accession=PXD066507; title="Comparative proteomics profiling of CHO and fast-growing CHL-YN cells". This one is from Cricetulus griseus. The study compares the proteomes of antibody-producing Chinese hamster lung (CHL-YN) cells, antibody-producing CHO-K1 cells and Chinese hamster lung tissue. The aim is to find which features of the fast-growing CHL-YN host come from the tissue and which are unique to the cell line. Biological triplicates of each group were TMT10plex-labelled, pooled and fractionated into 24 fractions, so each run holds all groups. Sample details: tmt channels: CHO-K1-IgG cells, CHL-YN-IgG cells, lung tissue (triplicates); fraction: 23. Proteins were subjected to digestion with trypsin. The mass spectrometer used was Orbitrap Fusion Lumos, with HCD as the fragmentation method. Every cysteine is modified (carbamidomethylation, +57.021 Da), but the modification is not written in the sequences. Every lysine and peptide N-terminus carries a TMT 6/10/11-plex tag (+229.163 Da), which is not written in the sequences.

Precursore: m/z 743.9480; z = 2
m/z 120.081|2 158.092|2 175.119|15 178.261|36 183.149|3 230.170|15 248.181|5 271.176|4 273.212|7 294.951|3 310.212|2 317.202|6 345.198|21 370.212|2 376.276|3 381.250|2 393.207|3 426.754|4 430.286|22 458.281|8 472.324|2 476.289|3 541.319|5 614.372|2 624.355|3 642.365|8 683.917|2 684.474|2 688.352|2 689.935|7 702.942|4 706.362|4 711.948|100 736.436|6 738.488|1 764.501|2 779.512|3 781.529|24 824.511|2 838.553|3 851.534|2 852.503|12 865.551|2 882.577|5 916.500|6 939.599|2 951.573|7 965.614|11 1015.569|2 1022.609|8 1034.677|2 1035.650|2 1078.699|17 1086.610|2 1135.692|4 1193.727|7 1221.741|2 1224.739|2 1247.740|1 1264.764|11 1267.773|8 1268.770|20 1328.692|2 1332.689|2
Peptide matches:
  DIM(ox)TPLVALLR [high]
Modifications: oxidation on M3
Theoretical neutral mass: 1485.8792 Da
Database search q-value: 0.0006
Order taken from the database: none
Annotation:
m/z 120.081|2[?] 158.092|2[y1-17] 175.119|15[y1] 178.261|36[?] 183.149|3[?] 230.170|15[tag ion] 248.181|5[?] 271.176|4[y2-17] 273.212|7[?] 294.951|3[?] 310.212|2[int(PLV)] 317.202|6[a1] 345.198|21[b1] 370.212|2[?] 376.276|3[?] 381.250|2[int(PLVA)] 393.207|3[?] 426.754|4[?] 430.286|22[a2] 458.281|8[b2] 472.324|2[y4] 476.289|3[?] 541.319|5[b3-64] 614.372|2[?] 624.355|3[?] 642.365|8[b4-64] 683.917|2[?] 684.474|2[y6] 688.352|2[b4-18] 689.935|7[?] 702.942|4[?] 706.362|4[b4] 711.948|100[precursor-64^2] 736.436|6[?] 738.488|1[?] 764.501|2[y7-17] 779.512|3[?] 781.529|24[y7] 824.511|2[?] 838.553|3[?] 851.534|2[?] 852.503|12[b6-64] 865.551|2[y8-17] 882.577|5[y8] 916.500|6[b6] 939.599|2[?] 951.573|7[b7-64] 965.614|11[y9-64] 1015.569|2[b7] 1022.609|8[b8-64] 1034.677|2[?] 1035.650|2[?] 1078.699|17[y10-64] 1086.610|2[b8] 1135.692|4[b9-64] 1193.727|7[?] 1221.741|2[?] 1224.739|2[?] 1247.740|1[?] 1264.764|11[?] 1267.773|8[?] 1268.770|20[?] 1328.692|2[?] 1332.689|2[?]